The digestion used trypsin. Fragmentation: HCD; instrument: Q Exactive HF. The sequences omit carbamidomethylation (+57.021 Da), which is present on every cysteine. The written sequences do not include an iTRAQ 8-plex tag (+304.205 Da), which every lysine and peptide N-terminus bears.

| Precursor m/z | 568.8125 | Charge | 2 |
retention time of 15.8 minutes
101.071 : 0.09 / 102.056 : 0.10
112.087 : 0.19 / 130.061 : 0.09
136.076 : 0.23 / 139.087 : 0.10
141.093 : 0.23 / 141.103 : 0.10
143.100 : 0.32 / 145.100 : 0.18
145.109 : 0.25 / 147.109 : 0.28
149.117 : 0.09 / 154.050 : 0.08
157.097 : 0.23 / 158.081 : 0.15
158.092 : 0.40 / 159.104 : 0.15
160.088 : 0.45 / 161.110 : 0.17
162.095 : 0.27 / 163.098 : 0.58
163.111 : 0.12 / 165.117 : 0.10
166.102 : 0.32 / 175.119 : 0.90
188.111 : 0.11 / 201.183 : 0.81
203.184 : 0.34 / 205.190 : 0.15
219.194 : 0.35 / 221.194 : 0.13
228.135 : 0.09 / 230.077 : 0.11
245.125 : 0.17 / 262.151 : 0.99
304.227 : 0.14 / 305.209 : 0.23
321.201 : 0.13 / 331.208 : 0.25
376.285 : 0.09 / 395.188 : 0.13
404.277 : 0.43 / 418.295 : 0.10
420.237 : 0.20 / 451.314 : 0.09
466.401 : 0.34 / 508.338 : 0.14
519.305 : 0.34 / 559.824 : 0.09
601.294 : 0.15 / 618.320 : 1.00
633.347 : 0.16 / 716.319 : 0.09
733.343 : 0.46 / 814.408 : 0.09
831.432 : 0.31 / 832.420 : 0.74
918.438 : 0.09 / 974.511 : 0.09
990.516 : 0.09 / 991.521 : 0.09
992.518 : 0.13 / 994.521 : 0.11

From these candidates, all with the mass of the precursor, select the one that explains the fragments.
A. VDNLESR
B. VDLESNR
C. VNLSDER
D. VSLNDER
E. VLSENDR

A.

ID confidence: probable
Ion assignments: 102.06 -> immonium E | 112.09 -> immonium R-NH3 | 158.09 -> y1-NH3 | 175.12 -> y1 | 245.13 -> y2-NH3 | 262.15 -> y2 | 305.21 -> cleaved tag | 376.29 -> a1 | 404.28 -> b1 | 519.31 -> b2 | 601.29 -> y5-NH3 | 618.32 -> y5 | 633.35 -> b3 | 716.32 -> y6-NH3 | 733.34 -> y6